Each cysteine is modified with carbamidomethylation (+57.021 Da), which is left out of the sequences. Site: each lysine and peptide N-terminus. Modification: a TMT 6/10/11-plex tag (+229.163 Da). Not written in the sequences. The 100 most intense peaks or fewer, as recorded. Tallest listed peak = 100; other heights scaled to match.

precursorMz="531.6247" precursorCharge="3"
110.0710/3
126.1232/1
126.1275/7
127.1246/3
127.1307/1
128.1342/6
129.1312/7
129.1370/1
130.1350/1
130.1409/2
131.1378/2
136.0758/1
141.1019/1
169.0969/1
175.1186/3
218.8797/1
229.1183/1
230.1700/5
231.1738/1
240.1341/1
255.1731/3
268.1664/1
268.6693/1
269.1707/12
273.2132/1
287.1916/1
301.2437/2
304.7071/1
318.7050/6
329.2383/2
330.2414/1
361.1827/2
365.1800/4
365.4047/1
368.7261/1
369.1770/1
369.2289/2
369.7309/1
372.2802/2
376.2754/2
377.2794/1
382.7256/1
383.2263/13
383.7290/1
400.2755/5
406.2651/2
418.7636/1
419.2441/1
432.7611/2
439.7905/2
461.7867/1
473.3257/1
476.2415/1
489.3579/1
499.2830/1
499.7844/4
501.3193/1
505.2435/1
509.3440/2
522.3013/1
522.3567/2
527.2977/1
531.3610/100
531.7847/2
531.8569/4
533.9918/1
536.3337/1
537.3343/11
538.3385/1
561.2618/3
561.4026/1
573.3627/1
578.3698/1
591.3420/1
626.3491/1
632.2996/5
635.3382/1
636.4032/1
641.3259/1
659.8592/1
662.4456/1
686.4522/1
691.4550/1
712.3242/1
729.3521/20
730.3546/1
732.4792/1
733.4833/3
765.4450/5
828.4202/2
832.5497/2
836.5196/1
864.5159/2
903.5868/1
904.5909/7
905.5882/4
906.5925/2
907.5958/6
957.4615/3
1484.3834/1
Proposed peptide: GIHVEVPAAEADR
Estimated confidence: almost certain, 99%
Not ruled out: none in contention
PTMs: only the fixed ones; Calculated mass: 1591.8521 Da; Precursor error: +0.1 ppm; Matched intensity: 46%; Backbone bonds with an ion: 10 of 12; Protein match: Electron transfer flavoprotein subunit beta (Etfb, M3VZA6); Residues: 86-98; Taxon: Felis catus; Neutral mass: 1591.852 Da
Matched peaks: y1 at 175.12, y3 at 361.18, y5 at 561.26, y6 at 632.30, y7 at 729.35, y7^2 at 365.18, y8 at 828.42, y9 at 957.46, b1 at 287.19, b2 at 400.28, b3 at 537.33, b3^2 at 269.17, b4 at 636.40, b4^2 at 318.71, b5 at 765.45, b5^2 at 383.23, b6 at 864.52, b6^2 at 432.76, y7-NH3 at 712.32, a2 at 372.28, a3 at 509.34, a6 at 836.52, int PA-CO at 141.10, int PA at 169.10, int VE at 229.12, int PAA at 240.13, int VPA at 268.17, int PAAE at 369.18, H immonium at 110.07, tag ion at 230.17, reporter at 126.12, reporter at 126.13, reporter at 127.12, reporter at 127.13, reporter at 128.13, reporter at 129.13, reporter at 129.14, reporter at 130.14, reporter at 130.14, reporter at 131.14, tag ion+i at 231.17, b5^2+i at 383.73, b3+i at 538.34, y7+i at 730.35

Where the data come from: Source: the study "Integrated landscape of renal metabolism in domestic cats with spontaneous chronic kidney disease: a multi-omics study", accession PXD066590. Organism(s): Felis catus. Sample details: material: kidney medulla. Digestion protease: trypsin. Note that the instrument was Orbitrap Fusion Lumos.